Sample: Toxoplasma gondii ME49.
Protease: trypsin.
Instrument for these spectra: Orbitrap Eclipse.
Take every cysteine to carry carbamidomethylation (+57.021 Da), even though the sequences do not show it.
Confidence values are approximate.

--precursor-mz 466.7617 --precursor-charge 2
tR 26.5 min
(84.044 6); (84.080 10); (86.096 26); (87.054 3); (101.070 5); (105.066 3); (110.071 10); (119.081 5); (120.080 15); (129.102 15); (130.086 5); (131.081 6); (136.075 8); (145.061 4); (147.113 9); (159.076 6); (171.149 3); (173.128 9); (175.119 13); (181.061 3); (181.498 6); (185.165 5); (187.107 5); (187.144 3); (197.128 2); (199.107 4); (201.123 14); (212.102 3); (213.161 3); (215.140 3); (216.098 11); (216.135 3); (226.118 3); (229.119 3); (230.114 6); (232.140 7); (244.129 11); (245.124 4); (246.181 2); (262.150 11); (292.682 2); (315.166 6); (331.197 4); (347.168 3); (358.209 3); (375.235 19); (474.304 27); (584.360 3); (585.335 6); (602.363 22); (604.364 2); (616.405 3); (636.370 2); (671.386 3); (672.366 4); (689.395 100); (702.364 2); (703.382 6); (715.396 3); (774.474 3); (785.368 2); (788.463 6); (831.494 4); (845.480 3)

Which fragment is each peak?
175.119 y1
262.150 y2
375.235 y3
474.304 y4
602.363 y5
689.395 y6
788.463 y7
845.480 y8
145.061 b2
244.129 b3
245.124 y2-17
358.209 y3-17
585.335 y5-17
292.682 y5-18^2
672.366 y6-17
226.118 b3-18
216.135 a3
173.128 internal LS-28
185.165 internal VL-28
187.107 internal VS
201.123 internal LS
213.161 internal VL
216.098 internal SQ
315.166 internal VSQ
84.044 imm(Q-17)
86.096 imm(L/I)
101.070 imm(Q)

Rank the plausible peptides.
SGVSQVLSR
Est. probability: 99%
Competing matches: none